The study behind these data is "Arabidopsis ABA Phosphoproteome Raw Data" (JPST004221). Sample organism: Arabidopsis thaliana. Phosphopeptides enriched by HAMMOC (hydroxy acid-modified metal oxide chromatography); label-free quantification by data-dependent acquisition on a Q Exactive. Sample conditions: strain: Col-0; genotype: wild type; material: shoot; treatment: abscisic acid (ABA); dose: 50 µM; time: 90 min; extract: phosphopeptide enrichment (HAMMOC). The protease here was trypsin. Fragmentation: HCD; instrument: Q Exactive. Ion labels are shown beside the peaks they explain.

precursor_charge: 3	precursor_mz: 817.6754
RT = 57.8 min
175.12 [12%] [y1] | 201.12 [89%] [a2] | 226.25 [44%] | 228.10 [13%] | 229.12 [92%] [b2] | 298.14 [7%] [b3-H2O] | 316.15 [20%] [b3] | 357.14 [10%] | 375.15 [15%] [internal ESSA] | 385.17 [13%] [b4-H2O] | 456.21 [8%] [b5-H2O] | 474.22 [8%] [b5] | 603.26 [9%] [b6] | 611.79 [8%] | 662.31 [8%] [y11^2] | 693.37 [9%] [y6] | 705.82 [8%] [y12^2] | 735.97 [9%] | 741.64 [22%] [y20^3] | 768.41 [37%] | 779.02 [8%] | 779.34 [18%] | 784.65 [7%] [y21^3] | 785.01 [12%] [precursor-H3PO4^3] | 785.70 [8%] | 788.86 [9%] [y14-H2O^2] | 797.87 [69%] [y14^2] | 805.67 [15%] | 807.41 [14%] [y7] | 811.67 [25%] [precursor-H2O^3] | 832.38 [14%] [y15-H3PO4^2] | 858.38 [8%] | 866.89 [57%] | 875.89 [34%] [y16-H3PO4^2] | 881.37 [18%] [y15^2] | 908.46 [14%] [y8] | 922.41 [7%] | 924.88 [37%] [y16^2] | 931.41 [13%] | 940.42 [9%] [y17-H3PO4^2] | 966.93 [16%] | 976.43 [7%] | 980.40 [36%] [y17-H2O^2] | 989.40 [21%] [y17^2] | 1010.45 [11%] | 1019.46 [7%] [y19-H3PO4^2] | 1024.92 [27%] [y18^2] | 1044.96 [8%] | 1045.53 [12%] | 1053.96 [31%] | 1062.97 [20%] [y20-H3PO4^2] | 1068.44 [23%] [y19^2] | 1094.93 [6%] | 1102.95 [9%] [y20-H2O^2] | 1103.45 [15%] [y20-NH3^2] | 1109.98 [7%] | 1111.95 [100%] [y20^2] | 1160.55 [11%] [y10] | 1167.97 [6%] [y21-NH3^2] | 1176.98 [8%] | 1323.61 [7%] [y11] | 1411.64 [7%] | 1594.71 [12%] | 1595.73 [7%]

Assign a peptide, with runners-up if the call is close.
VESSAESS(+79.97)PSSYDHTNGNFLSR
Chance of being right: 98%
Next best: n/a